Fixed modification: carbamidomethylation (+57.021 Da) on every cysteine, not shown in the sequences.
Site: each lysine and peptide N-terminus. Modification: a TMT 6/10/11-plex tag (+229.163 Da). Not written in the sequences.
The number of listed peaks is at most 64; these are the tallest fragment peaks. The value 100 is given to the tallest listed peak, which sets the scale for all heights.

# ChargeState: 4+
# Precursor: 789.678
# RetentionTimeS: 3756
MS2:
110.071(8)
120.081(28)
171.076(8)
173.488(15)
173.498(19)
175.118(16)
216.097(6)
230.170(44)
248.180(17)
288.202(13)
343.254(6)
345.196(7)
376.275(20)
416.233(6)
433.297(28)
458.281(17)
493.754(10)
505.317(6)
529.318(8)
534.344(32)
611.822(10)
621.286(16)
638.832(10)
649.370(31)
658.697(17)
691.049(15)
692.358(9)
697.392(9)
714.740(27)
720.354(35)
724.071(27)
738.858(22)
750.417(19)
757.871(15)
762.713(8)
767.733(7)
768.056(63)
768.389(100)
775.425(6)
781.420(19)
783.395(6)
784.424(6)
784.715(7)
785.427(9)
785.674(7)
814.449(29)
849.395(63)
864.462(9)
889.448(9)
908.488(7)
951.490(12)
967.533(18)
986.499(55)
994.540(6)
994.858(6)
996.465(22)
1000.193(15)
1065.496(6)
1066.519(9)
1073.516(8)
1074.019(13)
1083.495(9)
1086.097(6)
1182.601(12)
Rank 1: LDAIGDHDRPPAKEPVPGGNVQATSR 90%
Mods: only the fixed ones | Chemical formula: C130[13C]8H225N39[15N]2O43 | Calculated mass: 3154.6889 Da | Share of listed intensity explained: 31% | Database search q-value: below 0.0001 | Order not shown by the fragments: I4-D6, H7-D8, P10-E14, G19-S25
Identified fragments:
175.12,y1
889.45,y9
986.50,y10
493.75,y10^2
967.53,y17^2
697.39,y18^3
781.42,y20^3
343.25,b1
458.28,b2
529.32,b3
814.45,b6
611.82,b9^2
658.70,b14^3
691.05,b15^3
724.07,b16^3
775.43,b18^3
994.54,b25^3
785.43,prec-NH3^4
110.07,Imm-H
230.17,cleaved tag
785.67,prec-NH3^4+i
Probable co-eluting peptide: SCSGVEFSTSGSSNTDTGK, 3+, precursor 789.38. Ions: y1 376.28, y2 433.30, y3 534.34, b4 621.29, y4 649.37, b5 720.35, y5 750.42, b6 849.40, y6 864.46, y7 951.49, b7 996.47, b8 1083.50

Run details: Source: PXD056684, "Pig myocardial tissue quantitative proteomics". organism=Sus scrofa domesticus. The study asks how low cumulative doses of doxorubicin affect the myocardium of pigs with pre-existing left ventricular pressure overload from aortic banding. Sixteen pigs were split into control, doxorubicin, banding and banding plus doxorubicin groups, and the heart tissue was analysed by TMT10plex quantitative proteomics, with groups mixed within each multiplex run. Recorded for this sample: strain: Large White; material: myocardial tissue. The enzyme used for digestion was trypsin. Note that the data were acquired on Orbitrap Fusion with HCD fragmentation.